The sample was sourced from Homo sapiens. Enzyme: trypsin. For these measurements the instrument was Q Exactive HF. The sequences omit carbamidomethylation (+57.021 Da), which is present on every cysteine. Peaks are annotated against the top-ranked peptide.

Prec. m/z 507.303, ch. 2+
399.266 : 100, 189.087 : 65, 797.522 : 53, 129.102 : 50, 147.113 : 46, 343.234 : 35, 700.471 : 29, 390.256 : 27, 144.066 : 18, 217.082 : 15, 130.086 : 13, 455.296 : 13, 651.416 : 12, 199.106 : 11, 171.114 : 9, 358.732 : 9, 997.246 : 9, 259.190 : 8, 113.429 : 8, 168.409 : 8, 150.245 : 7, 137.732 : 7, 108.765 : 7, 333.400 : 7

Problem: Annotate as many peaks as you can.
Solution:
y1 147.113
y3 343.234
y6 700.471
y7 797.522
y7++ 399.266
b2 217.082
y1-H2O 129.102
y1-NH3 130.086
y7-H2O++ 390.256
a2 189.087
internal-TP-CO 171.114
internal-TP 199.106
internal-PTKK 455.296
internal-PTKKPV 651.416

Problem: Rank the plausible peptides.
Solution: DTPTKKPVK
ID confidence: 0.98
Other possibilities: n/a

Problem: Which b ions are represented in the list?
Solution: b2.